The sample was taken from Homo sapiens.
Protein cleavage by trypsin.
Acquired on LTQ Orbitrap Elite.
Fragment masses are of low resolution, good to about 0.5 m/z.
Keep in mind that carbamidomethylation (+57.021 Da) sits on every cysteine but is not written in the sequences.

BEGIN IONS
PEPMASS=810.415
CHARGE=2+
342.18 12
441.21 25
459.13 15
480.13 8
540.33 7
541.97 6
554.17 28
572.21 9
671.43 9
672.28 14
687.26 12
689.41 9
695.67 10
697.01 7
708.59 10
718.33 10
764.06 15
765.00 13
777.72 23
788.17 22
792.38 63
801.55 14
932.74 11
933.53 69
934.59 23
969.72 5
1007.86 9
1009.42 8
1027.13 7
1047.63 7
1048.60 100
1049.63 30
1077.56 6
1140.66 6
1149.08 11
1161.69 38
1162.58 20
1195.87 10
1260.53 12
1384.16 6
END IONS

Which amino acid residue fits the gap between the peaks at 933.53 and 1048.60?
A difference of 115.07 is observed; it matches aspartate (D), residue mass 115.03.

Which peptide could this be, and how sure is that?
- ETEVIDPQDLLEGR[Label:13C(6)] - 0.99

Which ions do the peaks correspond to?
480.13 y4+
708.59 y6+ +DL
933.53 y8+ +PQ
1048.60 y9+ +D
1161.69 y10+ +I
1260.53 y11+ +V
695.67 y12++ +E
459.13 b4+
572.21 b5+ +I
687.26 b6+ +D
1140.66 b10+
342.18 b3-H2O+
441.21 b4-H2O+
554.17 b5-H2O+
1009.42 b9-H2O+
801.55 precursor-H2O++
934.59 y8+ M+1
1049.63 y9+ M+1
1162.58 y10+ M+1